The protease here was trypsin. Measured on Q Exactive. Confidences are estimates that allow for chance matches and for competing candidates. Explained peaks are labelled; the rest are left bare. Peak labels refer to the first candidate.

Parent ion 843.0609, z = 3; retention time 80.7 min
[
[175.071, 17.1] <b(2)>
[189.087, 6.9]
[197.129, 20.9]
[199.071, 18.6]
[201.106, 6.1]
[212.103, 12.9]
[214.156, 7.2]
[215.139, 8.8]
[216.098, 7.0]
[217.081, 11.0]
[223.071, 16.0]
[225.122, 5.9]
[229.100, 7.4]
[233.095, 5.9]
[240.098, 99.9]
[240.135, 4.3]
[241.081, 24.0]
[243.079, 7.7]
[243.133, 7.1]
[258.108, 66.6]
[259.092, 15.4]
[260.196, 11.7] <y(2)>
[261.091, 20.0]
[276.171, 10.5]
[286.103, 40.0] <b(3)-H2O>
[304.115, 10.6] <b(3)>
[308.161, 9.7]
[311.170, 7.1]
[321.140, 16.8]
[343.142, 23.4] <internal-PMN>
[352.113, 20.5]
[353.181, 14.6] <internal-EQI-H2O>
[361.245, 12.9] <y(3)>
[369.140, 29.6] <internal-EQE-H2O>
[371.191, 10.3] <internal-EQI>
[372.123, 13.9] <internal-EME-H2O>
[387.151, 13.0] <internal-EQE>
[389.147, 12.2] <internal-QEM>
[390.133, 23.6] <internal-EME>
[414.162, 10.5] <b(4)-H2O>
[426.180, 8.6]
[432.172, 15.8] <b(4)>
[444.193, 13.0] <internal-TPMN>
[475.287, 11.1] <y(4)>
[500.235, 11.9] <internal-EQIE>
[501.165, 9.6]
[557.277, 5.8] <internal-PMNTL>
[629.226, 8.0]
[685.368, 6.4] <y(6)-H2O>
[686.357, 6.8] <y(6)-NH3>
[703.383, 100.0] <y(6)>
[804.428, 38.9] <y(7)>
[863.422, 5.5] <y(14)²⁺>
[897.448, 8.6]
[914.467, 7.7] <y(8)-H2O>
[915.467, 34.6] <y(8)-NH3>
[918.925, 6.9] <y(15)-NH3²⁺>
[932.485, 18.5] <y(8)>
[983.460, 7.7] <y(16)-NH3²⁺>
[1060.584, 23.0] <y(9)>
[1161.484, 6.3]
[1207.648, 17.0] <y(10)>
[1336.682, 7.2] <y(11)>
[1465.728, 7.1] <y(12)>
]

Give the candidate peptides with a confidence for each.
SSEQIEQEMEEFKQTPMNTLK - very high, 99%

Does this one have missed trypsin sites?
The number of missed sites is 1: after K13.